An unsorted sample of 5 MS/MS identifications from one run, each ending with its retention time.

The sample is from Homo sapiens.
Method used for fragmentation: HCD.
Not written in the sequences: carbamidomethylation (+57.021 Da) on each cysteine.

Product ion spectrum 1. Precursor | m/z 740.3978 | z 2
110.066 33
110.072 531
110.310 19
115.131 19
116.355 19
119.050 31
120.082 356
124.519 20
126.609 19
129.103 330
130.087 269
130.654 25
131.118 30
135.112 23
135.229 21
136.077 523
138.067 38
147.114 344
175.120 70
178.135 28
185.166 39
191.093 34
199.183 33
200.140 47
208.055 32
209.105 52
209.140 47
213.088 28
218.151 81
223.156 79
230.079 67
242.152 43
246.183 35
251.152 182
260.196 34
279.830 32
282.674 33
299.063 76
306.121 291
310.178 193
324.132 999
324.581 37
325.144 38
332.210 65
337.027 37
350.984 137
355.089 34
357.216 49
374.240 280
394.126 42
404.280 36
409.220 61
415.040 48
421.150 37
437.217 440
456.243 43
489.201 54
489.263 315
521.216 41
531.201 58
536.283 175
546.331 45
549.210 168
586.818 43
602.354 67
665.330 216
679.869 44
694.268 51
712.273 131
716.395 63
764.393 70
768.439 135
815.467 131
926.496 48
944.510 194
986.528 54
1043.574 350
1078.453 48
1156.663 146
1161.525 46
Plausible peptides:
1. DAHLVEVNLN[Deamidated]NIK (99%)
Peak annotations: 110.072 Imm-H, 129.103 y1-H2O+, 130.087 y1-NH3+, 147.114 y1+, 209.105 internal AH, 223.156 internal HL-CO, 230.079 internal N[Deamidated]N, 251.152 internal HL, 260.196 y2+, 306.121 b3-H2O+, 324.132 b3+, 357.216 y3-NH3+, 374.240 y3+, 409.220 a4+, 437.217 b4+, 489.263 y4+, 536.283 b5+, 602.354 y5+, 665.330 b6+, 716.395 y6+, 764.393 b7+, 815.467 y7+, 926.496 y8-H2O+, 944.510 y8+, 1043.574 y9+, 1156.663 y10+
Retention time: 40.7 min

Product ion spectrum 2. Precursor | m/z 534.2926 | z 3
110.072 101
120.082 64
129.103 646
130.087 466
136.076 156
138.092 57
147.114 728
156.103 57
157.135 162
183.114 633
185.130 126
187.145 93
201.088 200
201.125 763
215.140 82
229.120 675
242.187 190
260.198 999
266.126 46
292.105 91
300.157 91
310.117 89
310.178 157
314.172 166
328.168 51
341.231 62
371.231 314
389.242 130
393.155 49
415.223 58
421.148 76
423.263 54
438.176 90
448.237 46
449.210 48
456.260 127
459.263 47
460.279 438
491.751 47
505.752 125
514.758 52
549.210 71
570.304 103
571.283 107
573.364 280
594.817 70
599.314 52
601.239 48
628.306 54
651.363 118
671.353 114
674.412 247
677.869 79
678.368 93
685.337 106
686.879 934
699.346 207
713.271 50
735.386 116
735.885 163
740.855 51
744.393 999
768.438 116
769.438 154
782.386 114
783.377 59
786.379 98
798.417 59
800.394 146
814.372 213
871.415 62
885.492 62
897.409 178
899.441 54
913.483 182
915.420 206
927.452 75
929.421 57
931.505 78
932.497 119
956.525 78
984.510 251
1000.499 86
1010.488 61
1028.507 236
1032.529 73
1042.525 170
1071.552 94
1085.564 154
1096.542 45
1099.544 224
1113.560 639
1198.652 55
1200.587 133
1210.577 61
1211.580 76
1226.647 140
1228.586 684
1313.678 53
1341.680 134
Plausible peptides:
1. IDALRDNETLAELK (99%)
Peak annotations: 129.103 y1-H2O+, 130.087 y1-NH3+, 147.114 y1+, 157.135 internal AL-CO, 185.130 internal AL, 187.145 internal TL-CO, 201.088 internal AE, 201.125 a2+, 215.140 internal TL, 229.120 b2+, 242.187 y2-H2O+, 260.198 y2+, 300.157 b3+, 314.172 internal LAE, 341.231 internal ALR, 371.231 y3-H2O+, 389.242 y3+, 415.223 internal ETLA, 456.260 internal DALR, 460.279 y4+, 505.752 b9-H2O++, 514.758 b9++, 573.364 y5+, 594.817 y10++, 651.363 y11++, 674.412 y6+, 677.869 y12-H2O++, 678.368 y12-NH3++, 686.879 y12++, 735.386 y13-H2O++, 735.885 y13-NH3++, 744.393 y13++, 798.417 b7+, 927.452 b8+, 1010.488 b9-H2O+, 1028.507 b9+, 1032.529 y9+, 1313.678 a12+, 1341.680 b12+
Retention time: 40.3 min

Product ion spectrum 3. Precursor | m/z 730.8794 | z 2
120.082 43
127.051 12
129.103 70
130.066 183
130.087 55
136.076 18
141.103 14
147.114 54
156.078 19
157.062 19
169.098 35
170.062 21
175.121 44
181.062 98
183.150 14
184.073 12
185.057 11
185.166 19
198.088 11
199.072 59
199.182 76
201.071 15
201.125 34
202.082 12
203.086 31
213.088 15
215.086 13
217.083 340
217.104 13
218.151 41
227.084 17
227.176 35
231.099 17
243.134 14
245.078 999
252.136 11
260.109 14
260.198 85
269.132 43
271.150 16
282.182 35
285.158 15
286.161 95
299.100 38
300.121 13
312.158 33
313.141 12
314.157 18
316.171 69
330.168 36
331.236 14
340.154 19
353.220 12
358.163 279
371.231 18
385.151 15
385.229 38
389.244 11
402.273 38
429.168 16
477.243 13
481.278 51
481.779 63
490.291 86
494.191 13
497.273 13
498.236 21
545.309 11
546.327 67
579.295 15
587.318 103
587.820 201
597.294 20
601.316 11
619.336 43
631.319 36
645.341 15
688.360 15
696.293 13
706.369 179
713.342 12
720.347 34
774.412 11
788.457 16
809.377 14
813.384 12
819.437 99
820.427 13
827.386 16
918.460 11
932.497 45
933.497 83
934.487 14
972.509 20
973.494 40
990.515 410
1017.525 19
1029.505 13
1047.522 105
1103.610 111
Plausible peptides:
1. DELLGNLSETELK (99%)
Peak annotations: 129.103 y1-H2O+, 130.087 y1-NH3+, 147.114 y1+, 199.182 internal LL-CO, 201.125 internal LS, 213.088 internal ET-H2O, 217.083 a2+, 227.176 internal LL, 231.099 internal ET, 243.134 internal EL, 245.078 b2+, 260.198 y2+, 285.158 internal LGN, 330.168 a3+, 340.154 b3-H2O+, 358.163 b3+, 371.231 y3-H2O+, 389.244 y3+, 490.291 y4+, 601.316 y5-H2O+, 619.336 y5+, 688.360 y6-H2O+, 706.369 y6+, 933.497 y8+, 972.509 y9-H2O+, 973.494 y9-NH3+, 990.515 y9+, 1103.610 y10+
Retention time: 46.7 min

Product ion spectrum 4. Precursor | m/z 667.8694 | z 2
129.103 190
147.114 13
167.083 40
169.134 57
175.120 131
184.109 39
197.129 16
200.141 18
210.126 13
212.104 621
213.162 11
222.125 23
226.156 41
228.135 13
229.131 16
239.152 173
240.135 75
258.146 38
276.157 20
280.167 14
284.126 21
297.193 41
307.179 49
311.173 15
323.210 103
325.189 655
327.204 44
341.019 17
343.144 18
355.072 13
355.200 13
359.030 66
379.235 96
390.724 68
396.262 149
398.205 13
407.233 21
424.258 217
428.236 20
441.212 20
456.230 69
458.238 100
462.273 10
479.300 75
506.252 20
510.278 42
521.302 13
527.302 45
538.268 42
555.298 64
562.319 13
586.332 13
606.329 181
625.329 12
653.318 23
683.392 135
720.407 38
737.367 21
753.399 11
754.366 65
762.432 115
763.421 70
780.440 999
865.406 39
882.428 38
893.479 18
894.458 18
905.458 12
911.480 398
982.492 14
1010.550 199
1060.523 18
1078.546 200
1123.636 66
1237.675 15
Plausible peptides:
1. PNLVMPPKPADR (99%)
Peak annotations: 175.120 y1+, 184.109 a2+, 200.141 internal NL-CO, 212.104 b2+, 213.162 internal LV, 226.156 internal PK, 228.135 internal NL, 284.126 internal PAD, 297.193 a3+, 307.179 b3-H2O+, 323.210 internal PPK, 325.189 b3+, 327.204 internal NLV, 390.724 y7++, 396.262 a4+, 407.233 b4-NH3+, 424.258 b4+, 441.212 y4-NH3+, 458.238 y4+, 527.302 a5+, 538.268 b5-NH3+, 555.298 b5+, 562.319 y10++, 586.332 y5+, 606.329 internal PPKPAD, 683.392 y6+, 762.432 y7-H2O+, 763.421 y7-NH3+, 780.440 y7+, 893.479 y8-H2O+, 894.458 y8-NH3+, 911.480 y8+, 1010.550 y9+, 1123.636 y10+, 1237.675 y11+
Retention time: 32.7 min

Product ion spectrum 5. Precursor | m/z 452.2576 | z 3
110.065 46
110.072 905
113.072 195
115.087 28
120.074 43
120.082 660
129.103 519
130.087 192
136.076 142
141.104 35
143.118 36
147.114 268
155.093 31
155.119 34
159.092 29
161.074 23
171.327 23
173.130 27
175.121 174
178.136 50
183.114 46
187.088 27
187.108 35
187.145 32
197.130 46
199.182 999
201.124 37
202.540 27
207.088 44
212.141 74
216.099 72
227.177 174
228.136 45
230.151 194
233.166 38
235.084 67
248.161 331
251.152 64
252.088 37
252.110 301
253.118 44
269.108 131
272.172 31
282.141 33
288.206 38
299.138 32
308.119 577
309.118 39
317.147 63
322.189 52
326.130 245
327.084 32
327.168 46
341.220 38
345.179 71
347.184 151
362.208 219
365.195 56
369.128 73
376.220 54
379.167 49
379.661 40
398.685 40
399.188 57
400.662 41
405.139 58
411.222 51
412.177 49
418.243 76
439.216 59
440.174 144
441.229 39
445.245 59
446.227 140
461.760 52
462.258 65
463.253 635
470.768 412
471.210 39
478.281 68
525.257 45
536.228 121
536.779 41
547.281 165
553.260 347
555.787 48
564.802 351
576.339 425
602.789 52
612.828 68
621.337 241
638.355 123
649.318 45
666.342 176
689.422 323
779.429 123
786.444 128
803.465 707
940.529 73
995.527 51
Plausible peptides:
1. ILGMHNLITNTK (99%)
Peak annotations: 110.072 Imm-H, 129.103 y1-H2O+, 130.087 y1-NH3+, 147.114 y1+, 199.182 a2+, 216.099 internal TN, 227.177 b2+, 228.136 internal NL, 230.151 y2-H2O+, 248.161 y2+, 252.110 internal HN, 269.108 internal MH, 299.138 internal TNT-H2O, 317.147 internal TNT, 326.130 internal GMH, 341.220 internal NLI, 345.179 y3-NH3+, 362.208 y3+, 365.195 internal HNL, 439.216 internal LGMH, 440.174 internal GMHN, 445.245 y4-H2O+, 446.227 y4-NH3+, 461.760 y8-H2O++, 462.258 y8-NH3++, 463.253 y4+, 470.768 y8++, 478.281 internal HNLI, 555.787 y10-H2O++, 564.802 y10++, 576.339 y5+, 612.828 y11-NH3++, 621.337 y11++, 649.318 b6-NH3+, 666.342 b6+, 689.422 y6+, 779.429 b7+, 786.444 y7-NH3+, 803.465 y7+, 940.529 y8+
Retention time: 40.6 min